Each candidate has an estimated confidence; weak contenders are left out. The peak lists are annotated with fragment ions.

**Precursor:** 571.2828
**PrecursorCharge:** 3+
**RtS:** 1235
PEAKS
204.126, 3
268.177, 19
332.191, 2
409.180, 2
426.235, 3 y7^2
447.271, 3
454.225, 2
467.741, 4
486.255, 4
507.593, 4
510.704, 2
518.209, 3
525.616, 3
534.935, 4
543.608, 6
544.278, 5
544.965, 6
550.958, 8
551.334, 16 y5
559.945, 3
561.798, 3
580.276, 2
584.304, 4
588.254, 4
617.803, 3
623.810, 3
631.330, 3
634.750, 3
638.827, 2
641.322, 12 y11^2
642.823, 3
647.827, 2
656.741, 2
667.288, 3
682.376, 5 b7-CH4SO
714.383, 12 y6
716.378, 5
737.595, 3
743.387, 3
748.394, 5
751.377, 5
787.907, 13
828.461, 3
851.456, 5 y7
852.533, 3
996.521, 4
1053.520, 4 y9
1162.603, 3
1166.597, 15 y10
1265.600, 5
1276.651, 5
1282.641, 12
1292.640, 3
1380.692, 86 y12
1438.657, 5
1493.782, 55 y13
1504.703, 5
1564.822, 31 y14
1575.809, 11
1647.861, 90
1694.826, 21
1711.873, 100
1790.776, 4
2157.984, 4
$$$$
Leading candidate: M[Oxidation]ALVDLSDHYPVHAK (90%)
Formula: C76H118N20O23S | Calculated mass: 1710.8399 Da | Precursor mass error: -7.8 ppm | Cleavages seen: 9 of 14 | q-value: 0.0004

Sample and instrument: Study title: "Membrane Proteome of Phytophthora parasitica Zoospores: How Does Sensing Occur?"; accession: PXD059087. Source species: Phytophthora nicotianae. Sample details: material: zoospore flagella membrane fraction; time: zoospore stage; medium: V8 liquid medium, then 2% water agar for 7 days, zoospores released in water; extract: membrane-enriched (Mem-PER), SDS-PAGE gel band in-gel tryptic digest. Enzyme used for proteolysis: trypsin. For these measurements the instrument was timsTOF Pro.